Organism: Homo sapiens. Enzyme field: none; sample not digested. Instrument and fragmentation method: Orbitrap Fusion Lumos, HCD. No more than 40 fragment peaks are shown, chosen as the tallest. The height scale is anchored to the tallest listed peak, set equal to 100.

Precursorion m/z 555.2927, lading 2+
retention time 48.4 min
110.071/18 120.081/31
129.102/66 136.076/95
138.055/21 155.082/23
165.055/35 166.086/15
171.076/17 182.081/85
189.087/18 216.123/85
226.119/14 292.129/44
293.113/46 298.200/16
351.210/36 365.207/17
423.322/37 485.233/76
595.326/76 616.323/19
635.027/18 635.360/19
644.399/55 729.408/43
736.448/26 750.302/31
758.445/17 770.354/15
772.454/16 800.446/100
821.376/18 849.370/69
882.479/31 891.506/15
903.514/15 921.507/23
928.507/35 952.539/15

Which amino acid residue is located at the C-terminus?
It is tyrosine (Y).

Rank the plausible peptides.
AM[Oxidation]LRQLAQY
Confidence in the match: 99%

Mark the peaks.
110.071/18 [?] 120.081/31 [?]
129.102/66 [?] 136.076/95 [immonium Y]
138.055/21 [?] 155.082/23 [b2-CH4SO]
165.055/35 [?] 166.086/15 [?]
171.076/17 [?] 182.081/85 [y1]
189.087/18 [?] 216.123/85 [?]
226.119/14 [?] 292.129/44 [y2-H2O]
293.113/46 [y2-NH3] 298.200/16 [?]
351.210/36 [?] 365.207/17 [b6^2+]
423.322/37 [?] 485.233/76 [?]
595.326/76 [?] 616.323/19 [b5]
635.027/18 [?] 635.360/19 [?]
644.399/55 [?] 729.408/43 [b6]
736.448/26 [b7-CH4SO] 750.302/31 [?]
758.445/17 [?] 770.354/15 [?]
772.454/16 [a7] 800.446/100 [b7]
821.376/18 [?] 849.370/69 [?]
882.479/31 [?] 891.506/15 [y7]
903.514/15 [?] 921.507/23 [?]
928.507/35 [b8] 952.539/15 [?]

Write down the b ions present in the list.
b5, b6, b7 and b8.

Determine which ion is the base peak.
The peak at m/z 800.446 is the ion b7, which here means the first 7 residues (AMLRQLA), charge 1+.

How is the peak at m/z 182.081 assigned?
The annotation at m/z 182.081 is y1, which stands for the last residue (Y), charge 1+.

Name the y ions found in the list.
y1 and y7.